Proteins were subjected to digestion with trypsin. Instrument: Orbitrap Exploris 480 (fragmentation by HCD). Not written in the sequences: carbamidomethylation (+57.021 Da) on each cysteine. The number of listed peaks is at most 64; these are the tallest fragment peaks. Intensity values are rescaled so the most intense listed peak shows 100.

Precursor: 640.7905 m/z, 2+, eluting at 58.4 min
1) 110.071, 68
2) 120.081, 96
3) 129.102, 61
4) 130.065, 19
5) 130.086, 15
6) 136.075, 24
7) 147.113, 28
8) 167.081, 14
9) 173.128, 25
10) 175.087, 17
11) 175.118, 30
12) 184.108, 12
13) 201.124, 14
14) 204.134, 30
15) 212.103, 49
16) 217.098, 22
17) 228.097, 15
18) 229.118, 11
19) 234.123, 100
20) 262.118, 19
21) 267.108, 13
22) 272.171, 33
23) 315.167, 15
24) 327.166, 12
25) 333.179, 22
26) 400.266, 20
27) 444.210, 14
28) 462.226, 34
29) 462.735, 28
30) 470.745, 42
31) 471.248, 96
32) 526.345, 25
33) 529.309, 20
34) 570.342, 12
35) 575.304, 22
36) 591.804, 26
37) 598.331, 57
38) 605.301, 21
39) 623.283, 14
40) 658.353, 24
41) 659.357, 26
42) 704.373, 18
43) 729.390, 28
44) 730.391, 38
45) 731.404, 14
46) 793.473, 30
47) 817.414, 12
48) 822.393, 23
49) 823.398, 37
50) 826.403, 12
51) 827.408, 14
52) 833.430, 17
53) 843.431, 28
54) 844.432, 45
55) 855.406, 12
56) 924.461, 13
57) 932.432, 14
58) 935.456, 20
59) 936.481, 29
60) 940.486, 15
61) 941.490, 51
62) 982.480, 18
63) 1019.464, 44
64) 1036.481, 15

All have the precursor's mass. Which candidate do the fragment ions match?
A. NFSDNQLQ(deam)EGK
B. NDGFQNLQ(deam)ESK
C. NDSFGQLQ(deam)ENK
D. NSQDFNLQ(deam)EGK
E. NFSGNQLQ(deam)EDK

Answer: A, NFSDNQLQ(deam)EGK.

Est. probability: 0.98
Peak labels: Imm-F (120.08), y1-H2O (129.10), y1-NH3 (130.09), y1 (147.11), y2 (204.13), a2 (234.12), b2 (262.12), y3-H2O (315.17), y3 (333.18), y4-H2O (444.21), y4 (462.23), y5 (575.30), y7 (817.41), y8 (932.43), y9 (1019.46)